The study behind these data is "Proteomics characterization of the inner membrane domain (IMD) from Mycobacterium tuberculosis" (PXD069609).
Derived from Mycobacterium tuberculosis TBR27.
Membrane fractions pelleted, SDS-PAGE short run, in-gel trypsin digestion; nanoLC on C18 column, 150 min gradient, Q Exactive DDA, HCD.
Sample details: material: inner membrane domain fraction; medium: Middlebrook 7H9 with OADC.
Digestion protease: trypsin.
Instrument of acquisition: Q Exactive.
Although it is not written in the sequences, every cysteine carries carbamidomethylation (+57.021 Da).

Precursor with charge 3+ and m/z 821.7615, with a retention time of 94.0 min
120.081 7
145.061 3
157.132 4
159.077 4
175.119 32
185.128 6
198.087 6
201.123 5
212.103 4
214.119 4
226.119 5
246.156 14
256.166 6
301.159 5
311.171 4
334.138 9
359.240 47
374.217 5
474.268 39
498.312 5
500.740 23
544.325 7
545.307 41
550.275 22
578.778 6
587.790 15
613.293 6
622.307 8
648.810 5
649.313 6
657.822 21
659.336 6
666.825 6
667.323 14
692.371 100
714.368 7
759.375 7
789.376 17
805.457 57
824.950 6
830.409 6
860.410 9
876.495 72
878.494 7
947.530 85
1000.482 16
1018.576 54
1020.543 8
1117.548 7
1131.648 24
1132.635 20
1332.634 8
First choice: GSRPMM(+15.99)IAGTVGSALAAALFADIAR
Certainty: 45%
Competing matches: GSRPM(+15.99)MIAGTVGSALAAALFADIAR - 40%
Positional isomers that this scan does not fully resolve.
Measured neutral mass: 2462.263 Da
Fragment assignments (first sequence):
175.119  y1 +R
246.156  y2 +A
359.240  y3 +I
474.268  y4 +D
545.307  y5 +A
692.371  y6 +F
805.457  y7 +L
876.495  y8 +A
947.530  y9 +A
1018.576  y10 +A
1131.648  y11 +L
145.061  b2 +GS
301.159  b3 +R
789.376  b7
860.410  b8 +A
1117.548  b11 +GTV
587.790  b12(2+) +G
1332.634  b14 +SA
666.825  b14(2+)
1000.482  b10-H2O
500.740  b10-H2O(2+)
550.275  b11-H2O(2+)
578.778  b12-H2O(2+)
622.307  b13-H2O(2+)
657.822  b14-H2O(2+)
714.368  b15-H2O(2+)
157.132  internal IA-CO
159.077  internal GT
185.128  internal IA
201.123  internal TV
214.119  internal AAA
256.166  internal ALA
334.138  internal FAD
120.081  imm F
1132.635  y11 iso1